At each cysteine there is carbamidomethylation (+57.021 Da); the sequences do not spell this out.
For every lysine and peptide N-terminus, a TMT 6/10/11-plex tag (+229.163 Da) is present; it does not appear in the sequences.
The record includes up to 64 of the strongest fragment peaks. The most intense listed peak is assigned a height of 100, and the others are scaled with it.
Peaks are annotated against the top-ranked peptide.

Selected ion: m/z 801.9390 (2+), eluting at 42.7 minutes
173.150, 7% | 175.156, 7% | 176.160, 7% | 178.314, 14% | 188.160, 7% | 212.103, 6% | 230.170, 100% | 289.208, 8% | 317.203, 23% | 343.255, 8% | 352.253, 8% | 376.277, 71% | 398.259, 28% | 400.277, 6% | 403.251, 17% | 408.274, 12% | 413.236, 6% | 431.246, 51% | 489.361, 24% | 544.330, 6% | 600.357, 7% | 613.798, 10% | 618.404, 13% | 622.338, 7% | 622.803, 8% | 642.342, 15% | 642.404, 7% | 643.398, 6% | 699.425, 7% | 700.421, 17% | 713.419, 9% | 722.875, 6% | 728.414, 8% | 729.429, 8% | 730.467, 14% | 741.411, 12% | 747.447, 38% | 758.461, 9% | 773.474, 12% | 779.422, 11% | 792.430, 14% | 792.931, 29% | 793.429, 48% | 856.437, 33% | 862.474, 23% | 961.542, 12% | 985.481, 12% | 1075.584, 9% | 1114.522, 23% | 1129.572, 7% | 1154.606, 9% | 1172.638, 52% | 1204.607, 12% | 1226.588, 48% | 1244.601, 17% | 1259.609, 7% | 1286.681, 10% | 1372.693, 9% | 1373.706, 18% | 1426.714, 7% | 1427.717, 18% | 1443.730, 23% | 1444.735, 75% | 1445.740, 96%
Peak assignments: [(230.170, "cleaved tag"), (376.277, "y1"), (1172.638, "y8"), (431.246, "b2"), (793.429, "p-NH3²⁺"), (747.447, "y4"), (856.437, "b6"), (792.931, "p-H2O²⁺"), (489.361, "y2"), (1114.522, "b8"), (317.203, "b1"), (862.474, "y5"), (403.251, "a2"), (642.342, "b4"), (618.404, "y3"), (961.542, "y6"), (985.481, "b7"), (741.411, "b5"), (1286.681, "y9"), (1075.584, "y7"), (713.419, "a5"), (729.429, "y4-H2O"), (289.208, "a1"), (212.103, "int NP"), (413.236, "b2-H2O")]
Rank 1: SNPNVDEELK
Estimated confidence: confident
Competing matches: none in contention
Chemical formula: C63[13C]8H117N15[15N]2O24
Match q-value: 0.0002

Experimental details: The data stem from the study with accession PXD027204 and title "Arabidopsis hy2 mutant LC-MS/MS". The material is from Arabidopsis thaliana. Sample details: strain: Col-4; material: seedlings; genotype: wild type; medium: half-strength Murashige and Skoog, 1% sucrose, agar; fraction: 5. Protein digestion was performed with trypsin. Fragmentation was carried out by HCD, with Orbitrap Fusion Lumos as the instrument.